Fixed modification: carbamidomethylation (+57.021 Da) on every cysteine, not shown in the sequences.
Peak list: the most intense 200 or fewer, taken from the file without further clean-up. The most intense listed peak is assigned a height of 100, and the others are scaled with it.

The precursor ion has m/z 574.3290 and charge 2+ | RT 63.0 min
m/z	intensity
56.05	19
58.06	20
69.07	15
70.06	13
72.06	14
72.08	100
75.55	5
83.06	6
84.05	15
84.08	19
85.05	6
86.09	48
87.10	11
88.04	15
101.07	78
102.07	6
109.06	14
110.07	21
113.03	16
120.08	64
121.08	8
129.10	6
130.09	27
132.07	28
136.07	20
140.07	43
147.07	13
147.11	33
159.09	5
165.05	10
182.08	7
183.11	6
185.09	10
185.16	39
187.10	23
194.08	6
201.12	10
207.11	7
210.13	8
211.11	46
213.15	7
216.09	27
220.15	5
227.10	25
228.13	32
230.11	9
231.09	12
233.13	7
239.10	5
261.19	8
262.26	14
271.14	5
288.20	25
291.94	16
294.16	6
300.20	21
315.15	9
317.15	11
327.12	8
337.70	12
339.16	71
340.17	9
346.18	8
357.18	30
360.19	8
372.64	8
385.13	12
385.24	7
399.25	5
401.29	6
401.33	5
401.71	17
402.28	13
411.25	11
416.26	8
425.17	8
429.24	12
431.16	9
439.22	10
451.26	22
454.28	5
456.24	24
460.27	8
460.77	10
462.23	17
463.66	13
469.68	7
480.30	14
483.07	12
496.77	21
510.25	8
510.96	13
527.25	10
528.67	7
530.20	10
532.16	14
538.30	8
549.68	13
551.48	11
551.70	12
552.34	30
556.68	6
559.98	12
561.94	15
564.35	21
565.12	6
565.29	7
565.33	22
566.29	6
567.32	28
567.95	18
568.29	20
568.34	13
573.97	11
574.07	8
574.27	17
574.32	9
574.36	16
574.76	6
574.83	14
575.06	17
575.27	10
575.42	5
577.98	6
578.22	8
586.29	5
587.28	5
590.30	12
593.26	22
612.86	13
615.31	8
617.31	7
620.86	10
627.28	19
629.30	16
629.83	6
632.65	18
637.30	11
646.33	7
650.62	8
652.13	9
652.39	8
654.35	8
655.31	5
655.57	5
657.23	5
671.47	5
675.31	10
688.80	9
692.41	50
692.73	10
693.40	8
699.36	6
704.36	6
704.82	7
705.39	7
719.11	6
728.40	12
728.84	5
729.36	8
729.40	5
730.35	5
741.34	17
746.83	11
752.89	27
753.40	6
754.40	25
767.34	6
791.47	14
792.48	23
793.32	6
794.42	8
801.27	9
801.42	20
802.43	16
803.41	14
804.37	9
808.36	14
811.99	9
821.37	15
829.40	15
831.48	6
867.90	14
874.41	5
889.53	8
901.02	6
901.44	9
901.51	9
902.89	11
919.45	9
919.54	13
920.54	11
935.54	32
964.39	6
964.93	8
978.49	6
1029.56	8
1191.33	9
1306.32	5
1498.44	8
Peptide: EVQVQYLLR (0.95)
PTMs: none
Chemical formula: C52H86N14O15
Calculated mass: 1146.6397 Da
Precursor mass error: +3.3 ppm
Explained intensity: 23%
Neutral mass: 1146.643 Da
Order not shown by the fragments: E1-V2, L8-R9
Annotation: 288.20 is y2 | 401.29 is y3 | 564.35 is y4 | 692.41 is y5 | 791.47 is y6 | 919.54 is y7 | 460.27 is y7^2+ | 357.18 is b3 | 456.24 is b4 | 211.11 is b2-H2O | 339.16 is b3-H2O | 439.22 is b4-NH3 | 729.36 is b6-H2O | 201.12 is a2 | 574.32 is precursor^2+ | 72.08 is Imm-V | 86.09 is Imm-L/I | 101.07 is Imm-Q | 136.07 is Imm-Y | 87.10 is Imm-L/I 13C | 102.07 is Imm-Q 13C | 340.17 is b3-H2O 13C | 693.40 is y5 13C | 920.54 is y7 13C

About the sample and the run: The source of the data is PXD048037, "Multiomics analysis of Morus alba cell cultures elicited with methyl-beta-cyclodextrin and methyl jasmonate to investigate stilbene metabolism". organism=Morus alba. Morus alba cell suspension cultures were elicited with methyl-beta-cyclodextrin plus methyl jasmonate to study stilbene biosynthesis. Elicited and control cultures were sampled over a time course, and label-free proteomics was run at 24, 48 and 72 hours alongside RNA-seq used to reannotate the genome. Sample details: material: suspension culture cells; extract: total protein, phenol extraction, tryptic digest. Cleavage enzyme: trypsin. Run on 6550 iFunnel Q-TOF LC/MS, fragmented with CID.